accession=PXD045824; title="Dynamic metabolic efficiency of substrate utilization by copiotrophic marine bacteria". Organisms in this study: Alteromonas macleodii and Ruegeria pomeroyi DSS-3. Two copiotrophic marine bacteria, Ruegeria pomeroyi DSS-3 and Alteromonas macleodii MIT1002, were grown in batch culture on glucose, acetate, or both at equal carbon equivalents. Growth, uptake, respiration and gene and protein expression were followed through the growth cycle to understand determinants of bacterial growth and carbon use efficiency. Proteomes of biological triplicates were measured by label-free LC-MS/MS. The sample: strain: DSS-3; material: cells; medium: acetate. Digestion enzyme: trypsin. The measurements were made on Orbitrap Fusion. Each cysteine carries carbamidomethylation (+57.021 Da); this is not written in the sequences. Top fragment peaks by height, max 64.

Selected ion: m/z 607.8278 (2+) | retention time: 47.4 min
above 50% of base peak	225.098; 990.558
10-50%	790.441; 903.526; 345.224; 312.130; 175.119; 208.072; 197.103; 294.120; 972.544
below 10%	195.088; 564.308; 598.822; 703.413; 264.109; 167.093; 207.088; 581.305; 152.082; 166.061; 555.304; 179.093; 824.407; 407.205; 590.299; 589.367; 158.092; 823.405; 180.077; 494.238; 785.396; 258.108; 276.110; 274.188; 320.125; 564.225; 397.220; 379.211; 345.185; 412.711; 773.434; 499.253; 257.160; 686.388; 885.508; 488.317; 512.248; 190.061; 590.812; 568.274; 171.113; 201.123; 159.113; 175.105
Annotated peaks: 175.119 (y1 +R), 274.188 (y2 +V), 488.317 (y4 +TL), 589.367 (y5 +T), 703.413 (y6 +N), 790.441 (y7 +S), 903.526 (y8 +I), 990.558 (y9 +S), 564.308 (y10^2 +H), 225.098 (b2 +SH), 312.130 (b3 +S), 512.248 (b5 +IS), 158.092 (y1-NH3), 257.160 (y2-NH3), 686.388 (y6-NH3), 885.508 (y8-H2O), 972.544 (y9-H2O), 555.304 (y10-H2O^2), 207.088 (b2-H2O), 294.120 (b3-H2O), 407.205 (b4-H2O), 494.238 (b5-H2O), 197.103 (a2), 598.822 (precursor-H2O^2), 201.123 (internal SI)
Rank 1: SHSISNTTLVR
Estimated confidence: 99%
Precursor error: -0.4 ppm | Intensity explained: 75% | From protein: Methyltransferase FkbM domain-containing protein (SPO1725, Q5LSP0) | Observed mass: 1213.641 Da | Stretches of unproven order: T8-L9